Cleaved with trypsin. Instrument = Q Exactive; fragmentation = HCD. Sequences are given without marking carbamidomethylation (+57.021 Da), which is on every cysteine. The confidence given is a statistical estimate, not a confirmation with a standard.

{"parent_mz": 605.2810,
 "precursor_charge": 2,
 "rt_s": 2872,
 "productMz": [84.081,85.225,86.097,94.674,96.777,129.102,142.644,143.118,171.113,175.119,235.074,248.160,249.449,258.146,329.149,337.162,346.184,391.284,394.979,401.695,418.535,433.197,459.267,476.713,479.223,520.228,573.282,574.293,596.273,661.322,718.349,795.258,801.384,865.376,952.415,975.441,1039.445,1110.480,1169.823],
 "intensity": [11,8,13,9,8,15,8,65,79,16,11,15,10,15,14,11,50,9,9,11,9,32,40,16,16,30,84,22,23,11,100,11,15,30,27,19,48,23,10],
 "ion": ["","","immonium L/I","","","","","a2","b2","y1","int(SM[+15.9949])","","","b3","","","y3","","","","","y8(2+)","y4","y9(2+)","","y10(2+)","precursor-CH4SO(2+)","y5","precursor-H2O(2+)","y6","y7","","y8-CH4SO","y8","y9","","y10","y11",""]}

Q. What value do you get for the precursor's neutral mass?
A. 1208.547 Da, calculated as (m/z − 1.00728) × 2.

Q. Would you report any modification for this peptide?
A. Yes. Modification(s): oxidation on M5.

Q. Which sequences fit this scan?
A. VASSM[+15.9949]GSDIGNR, 0.99